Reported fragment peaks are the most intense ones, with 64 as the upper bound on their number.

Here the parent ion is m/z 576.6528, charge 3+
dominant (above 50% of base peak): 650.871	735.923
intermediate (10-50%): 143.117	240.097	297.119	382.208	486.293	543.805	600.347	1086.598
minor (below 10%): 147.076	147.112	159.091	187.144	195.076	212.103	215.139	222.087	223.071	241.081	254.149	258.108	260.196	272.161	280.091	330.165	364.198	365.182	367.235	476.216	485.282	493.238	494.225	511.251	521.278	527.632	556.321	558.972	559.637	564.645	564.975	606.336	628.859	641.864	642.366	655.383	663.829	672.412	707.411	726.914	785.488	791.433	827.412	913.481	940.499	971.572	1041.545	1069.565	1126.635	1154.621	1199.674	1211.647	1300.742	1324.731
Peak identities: 147.112 -> y1 +K; 260.196 -> y2 +I; 672.412 -> y5 +RQQ; 785.488 -> y6 +I; 971.572 -> y7 +W; 486.293 -> y7(2+); 1086.598 -> y8 +D; 543.805 -> y8(2+); 1199.674 -> y9 +I; 600.347 -> y9(2+); 1300.742 -> y10 +T; 650.871 -> y10(2+); 707.411 -> y11(2+) +I; 735.923 -> y12(2+) +G; 258.108 -> b2 +EQ; 655.383 -> y5-NH3; 1069.565 -> y8-NH3; 641.864 -> y10-H2O(2+); 642.366 -> y10-NH3(2+); 726.914 -> y12-H2O(2+); 240.097 -> b2-H2O; 241.081 -> b2-NH3; 297.119 -> b3-H2O; 511.251 -> b5-H2O; 187.144 -> int IT-CO; 215.139 -> int IT; 254.149 -> int GIT-H2O; 272.161 -> int GIT; 330.165 -> int TID; 159.091 -> imm(W)
Proposed peptide: EQGITIDWIRQQIK
Confidence: 99%
Modifications: none | Monoisotopic mass: 1726.9366 Da | Error: -0.0 ppm | Matched intensity: 77% | Bonds covered: 10 of 13 | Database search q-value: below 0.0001

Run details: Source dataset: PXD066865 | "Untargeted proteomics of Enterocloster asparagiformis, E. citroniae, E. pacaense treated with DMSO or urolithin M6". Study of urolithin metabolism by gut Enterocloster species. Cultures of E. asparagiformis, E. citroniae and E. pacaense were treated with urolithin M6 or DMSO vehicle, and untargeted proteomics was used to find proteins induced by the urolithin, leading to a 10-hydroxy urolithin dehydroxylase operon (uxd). Recorded for this sample: material: cell lysate; treatment: vehicle (DMSO); time: 4 h. Digestion: trypsin. Recorded on Orbitrap Fusion.